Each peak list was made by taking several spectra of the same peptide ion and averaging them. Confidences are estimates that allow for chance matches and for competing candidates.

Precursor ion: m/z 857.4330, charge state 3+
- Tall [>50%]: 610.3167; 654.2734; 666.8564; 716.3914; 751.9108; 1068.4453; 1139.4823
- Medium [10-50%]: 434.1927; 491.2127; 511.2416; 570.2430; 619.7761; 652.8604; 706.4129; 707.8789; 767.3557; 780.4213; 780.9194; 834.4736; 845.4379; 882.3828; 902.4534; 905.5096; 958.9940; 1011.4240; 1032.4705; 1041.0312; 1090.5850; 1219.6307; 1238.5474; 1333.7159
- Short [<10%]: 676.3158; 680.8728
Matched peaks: 716.3914: b14 2+; 1068.4453: y10; 610.3167: b12 2+; 666.8564: b13 2+; 1139.4823: y11; 654.2734: y6; 751.9108: b15 2+; 491.2127: y5; 882.3828: y8; 1238.5474: y12; 834.4736: b8; 905.5096: b9; 570.2430: y11 2+; 1011.4240: y9; 619.7761: y12 2+; 958.9940: b19 2+; 902.4534: b18 2+; 767.3557: y7; 1219.6307: b12; 780.9194: b16 2+ isotope; 434.1927: y4; 706.4129: b7; 780.4213: b16 2+; 1090.5850: b11; 707.8789: b14-NH3 2+; 676.3158: y13 2+
Best candidate: AAVTHLLQAGQEIVAGEDIYGGSDR
Probability: 0.99
Modifications: none
Chemical formula: C110H176N32O39
Monoisotopic mass: 2569.2772 Da
Matched intensity: 87%

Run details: Biological source: Zea mays. Fragmented by CID.